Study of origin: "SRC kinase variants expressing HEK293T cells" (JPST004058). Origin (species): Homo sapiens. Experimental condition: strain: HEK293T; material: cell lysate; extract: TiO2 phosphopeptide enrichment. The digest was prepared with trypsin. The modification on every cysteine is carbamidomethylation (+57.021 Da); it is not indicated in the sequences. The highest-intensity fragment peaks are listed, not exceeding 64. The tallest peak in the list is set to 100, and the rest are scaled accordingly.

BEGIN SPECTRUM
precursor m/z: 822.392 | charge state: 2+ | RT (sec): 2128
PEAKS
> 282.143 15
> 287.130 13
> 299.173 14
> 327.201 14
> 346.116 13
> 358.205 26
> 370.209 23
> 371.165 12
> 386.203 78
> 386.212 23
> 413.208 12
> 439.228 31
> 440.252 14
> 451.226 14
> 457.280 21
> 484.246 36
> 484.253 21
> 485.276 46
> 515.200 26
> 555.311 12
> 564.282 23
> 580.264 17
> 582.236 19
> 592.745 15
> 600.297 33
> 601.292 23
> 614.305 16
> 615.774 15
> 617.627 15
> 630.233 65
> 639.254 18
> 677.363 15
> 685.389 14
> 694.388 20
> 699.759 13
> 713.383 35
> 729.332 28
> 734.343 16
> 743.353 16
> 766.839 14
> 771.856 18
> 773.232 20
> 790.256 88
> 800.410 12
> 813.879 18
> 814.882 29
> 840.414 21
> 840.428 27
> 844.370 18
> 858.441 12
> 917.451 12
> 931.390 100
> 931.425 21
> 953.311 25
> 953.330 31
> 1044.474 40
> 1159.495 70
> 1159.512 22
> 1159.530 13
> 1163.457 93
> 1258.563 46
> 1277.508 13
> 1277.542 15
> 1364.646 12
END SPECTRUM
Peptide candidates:
- TGQVVDISDTIY[+79.9663]PR - 99%
Monoisotopic mass: 1642.7604 Da; Matched intensity: 41%; Bonds covered: 10 of 13; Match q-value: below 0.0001; Protein: E3 ubiquitin-protein ligase XIAP (XIAP, P98170); Protein positions: 143-156; Protein's organism: Homo sapiens; Residues whose order the peaks leave open: T10-I11, Y12-R14
Fragment assignments: y(3) = 515.200; y(5) = 729.332; y(6) = 844.370; y(7) = 931.390; y(8) = 1044.474; y(9) = 1159.495; y(9)++ = 580.264; y(10) = 1258.563; y(12)++ = 743.353; y(13)++ = 771.856; b(3) = 287.130; b(4) = 386.203; b(5) = 485.276; b(6) = 600.297; b(7) = 713.383; b(8) = 800.410; y(12)-H2O++ = 734.343; a(4) = 358.205; a(7) = 685.389; precursor-NH3++ = 813.879; int. QVV = 327.201